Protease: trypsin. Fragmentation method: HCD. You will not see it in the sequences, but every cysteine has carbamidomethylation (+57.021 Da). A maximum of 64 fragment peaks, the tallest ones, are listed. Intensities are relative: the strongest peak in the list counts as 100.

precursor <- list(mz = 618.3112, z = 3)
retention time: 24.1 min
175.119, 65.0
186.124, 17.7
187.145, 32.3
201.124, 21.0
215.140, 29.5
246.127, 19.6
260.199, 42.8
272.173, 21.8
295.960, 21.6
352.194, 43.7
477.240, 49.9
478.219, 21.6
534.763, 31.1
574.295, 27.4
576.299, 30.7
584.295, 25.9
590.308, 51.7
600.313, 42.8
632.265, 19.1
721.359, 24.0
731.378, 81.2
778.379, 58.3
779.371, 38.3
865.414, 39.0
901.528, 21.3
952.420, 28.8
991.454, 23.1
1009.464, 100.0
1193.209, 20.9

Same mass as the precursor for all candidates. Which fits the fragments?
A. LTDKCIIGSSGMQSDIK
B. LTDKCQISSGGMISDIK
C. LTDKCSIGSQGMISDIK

Answer: A, LTDKCIIGSSGMQSDIK. Count of matched b and y ions: 7 for A, 2 for B and 2 for C.

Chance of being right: 99%
Assignments: 187.145 = a2; 215.140 = b2; 260.199 = y2; 721.359 = y6; 731.378 = b6; 778.379 = y7; 865.414 = y8; 991.454 = y10-H2O; 1009.464 = y10